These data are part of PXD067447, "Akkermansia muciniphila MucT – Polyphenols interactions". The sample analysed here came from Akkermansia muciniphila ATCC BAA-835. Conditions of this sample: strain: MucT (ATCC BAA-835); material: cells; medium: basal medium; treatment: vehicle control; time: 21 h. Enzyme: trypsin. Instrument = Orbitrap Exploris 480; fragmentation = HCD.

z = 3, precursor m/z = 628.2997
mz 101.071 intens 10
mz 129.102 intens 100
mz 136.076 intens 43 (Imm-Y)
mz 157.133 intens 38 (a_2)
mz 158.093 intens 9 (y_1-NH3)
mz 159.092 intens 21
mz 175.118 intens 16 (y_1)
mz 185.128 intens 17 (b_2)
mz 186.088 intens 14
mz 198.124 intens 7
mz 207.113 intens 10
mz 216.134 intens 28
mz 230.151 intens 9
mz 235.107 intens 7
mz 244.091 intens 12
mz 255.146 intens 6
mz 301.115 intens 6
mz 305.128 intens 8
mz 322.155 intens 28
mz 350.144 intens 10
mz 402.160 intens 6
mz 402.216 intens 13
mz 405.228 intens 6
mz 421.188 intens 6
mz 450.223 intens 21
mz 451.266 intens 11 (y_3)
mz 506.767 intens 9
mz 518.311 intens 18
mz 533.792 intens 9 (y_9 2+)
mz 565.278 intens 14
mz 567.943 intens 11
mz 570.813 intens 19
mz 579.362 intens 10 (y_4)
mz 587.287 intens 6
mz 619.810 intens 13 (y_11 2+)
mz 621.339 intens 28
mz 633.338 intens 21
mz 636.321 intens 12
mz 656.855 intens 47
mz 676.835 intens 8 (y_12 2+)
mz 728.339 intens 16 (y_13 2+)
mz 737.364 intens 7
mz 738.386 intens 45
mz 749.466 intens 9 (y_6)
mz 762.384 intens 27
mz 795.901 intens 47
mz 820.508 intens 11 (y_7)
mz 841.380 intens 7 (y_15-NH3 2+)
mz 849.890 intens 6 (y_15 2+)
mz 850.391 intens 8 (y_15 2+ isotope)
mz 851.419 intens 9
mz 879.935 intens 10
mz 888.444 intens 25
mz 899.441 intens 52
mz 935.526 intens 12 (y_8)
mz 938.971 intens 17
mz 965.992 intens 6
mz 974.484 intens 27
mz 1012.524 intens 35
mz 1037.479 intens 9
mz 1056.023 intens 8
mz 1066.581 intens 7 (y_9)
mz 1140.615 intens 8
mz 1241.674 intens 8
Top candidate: ALNECNGDMDAAVKYLR
How sure: 99%
Molecular formula: C78H127N23O27S2
Calculated monoisotopic mass: 1881.8713 Da
Matched intensity: 23%
Bonds covered: 11 of 16
Protein's organism: Akkermansia muciniphila
Residues whose order the peaks leave open: A1-L2, N3-E4, G7-D8, A12-V13, Y15-L16
Probable second peptide in the scan: SKWYATGQDYATKLHEDLVMR (4+, m/z 628.81): 216.134: b_2 | 402.216: b_3 | 405.228: y_3 | 518.311: y_4 | 565.278: b_4 | 633.338: y_5 | 737.364: b_6 | 762.384: y_6 | 899.441: y_7 | 1012.524: y_8 | 1140.615: y_9 | 1241.674: y_10